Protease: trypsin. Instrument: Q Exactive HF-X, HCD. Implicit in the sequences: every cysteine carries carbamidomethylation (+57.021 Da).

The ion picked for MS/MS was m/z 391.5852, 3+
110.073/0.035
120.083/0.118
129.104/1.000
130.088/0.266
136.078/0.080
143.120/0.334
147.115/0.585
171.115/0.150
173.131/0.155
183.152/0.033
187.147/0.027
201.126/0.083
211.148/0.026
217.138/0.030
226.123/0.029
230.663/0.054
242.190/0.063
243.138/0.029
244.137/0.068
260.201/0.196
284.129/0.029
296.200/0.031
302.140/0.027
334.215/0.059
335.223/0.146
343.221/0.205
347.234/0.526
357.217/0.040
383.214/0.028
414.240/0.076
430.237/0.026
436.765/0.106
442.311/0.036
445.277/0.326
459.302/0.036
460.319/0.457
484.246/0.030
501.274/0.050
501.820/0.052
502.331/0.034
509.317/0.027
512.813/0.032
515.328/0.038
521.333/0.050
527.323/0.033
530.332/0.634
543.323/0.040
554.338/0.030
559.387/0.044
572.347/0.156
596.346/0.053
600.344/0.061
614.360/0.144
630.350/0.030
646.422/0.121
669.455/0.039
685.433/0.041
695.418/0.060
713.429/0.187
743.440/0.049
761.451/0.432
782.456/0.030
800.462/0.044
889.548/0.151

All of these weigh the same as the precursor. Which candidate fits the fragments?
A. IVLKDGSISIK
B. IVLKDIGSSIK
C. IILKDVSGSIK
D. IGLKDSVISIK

Option: D; peptide: IGLKDSVISIK.

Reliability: 99%
Identified fragments: y1-H2O = 129.104, y1-NH3 = 130.088, a2 = 143.120, y1 = 147.115, b2 = 171.115, internal-IS-CO = 173.131, internal-IS = 201.126, y4^2 = 230.663, y2-H2O = 242.190, y2 = 260.201, internal-DSV-H2O = 284.129, internal-DSV = 302.140, y3 = 347.234, b7^2 = 357.217, internal-GLKD = 414.240, internal-KDSV = 430.237, y8-NH3^2 = 436.765, y4-H2O = 442.311, y8^2 = 445.277, y4 = 460.319, y9^2 = 501.820, b5-H2O = 509.317, b5 = 527.323, y10^2 = 530.332, y5 = 559.387, b6-H2O = 596.346, b6 = 614.360, y6 = 646.422, a7 = 685.433, b7-H2O = 695.418, b7 = 713.429, y7-H2O = 743.440, y7 = 761.451, y8 = 889.548